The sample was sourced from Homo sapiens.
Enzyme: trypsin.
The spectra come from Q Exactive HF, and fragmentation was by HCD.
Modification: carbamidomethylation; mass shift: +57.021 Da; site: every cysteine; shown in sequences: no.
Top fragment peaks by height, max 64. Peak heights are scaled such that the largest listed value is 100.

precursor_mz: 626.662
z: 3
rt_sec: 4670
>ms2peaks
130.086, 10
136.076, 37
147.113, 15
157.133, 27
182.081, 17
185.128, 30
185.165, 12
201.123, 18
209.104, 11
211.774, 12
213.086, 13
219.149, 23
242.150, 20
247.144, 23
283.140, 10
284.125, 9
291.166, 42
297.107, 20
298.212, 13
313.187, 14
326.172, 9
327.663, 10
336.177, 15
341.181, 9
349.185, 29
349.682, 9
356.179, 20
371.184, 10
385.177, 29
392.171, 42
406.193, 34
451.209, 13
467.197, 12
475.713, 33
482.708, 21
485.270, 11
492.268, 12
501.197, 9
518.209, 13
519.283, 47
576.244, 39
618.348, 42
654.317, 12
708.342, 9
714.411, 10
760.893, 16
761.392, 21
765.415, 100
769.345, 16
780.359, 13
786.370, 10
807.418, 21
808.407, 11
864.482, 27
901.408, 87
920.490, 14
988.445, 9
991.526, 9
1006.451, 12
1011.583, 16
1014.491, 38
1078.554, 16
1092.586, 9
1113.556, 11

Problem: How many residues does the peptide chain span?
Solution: 17 residues.

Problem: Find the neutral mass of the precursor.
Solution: Using (m/z − 1.00728) × 3, the mass is 1876.964 Da.

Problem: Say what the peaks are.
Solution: y(1)+ (147.11) | y(3)+ (291.17) | y(4)+ (406.19) | y(5)+ (519.28) | y(6)+ (618.35) | y(7)+ (765.42) | y(8)+ (864.48) | y(10)+ (1092.59) | b(5)+ (576.24) | b(8)+ (901.41) | b(8)++ (451.21) | b(9)+ (1014.49) | b(10)+ (1113.56) | y(1)-NH3+ (130.09) | b(7)-NH3+ (769.35) | b(7)-NH3++ (385.18) | int. VF-CO (219.15) | int. VF (247.14) | int. EGP (284.13) | int. PID (326.17)

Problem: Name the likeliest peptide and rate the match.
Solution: KCTEGPIDLVFVIDGSK
Confidence in the match: 99%
Probably mixed in: KVADALTNAVAHVDDMPNALSALSDLHAHK, 5+, precursor 625.72. Ions: b(5)+ (485.27) | y(4)+ (492.27) | y(8)+ (920.49) | y(9)+ (991.53)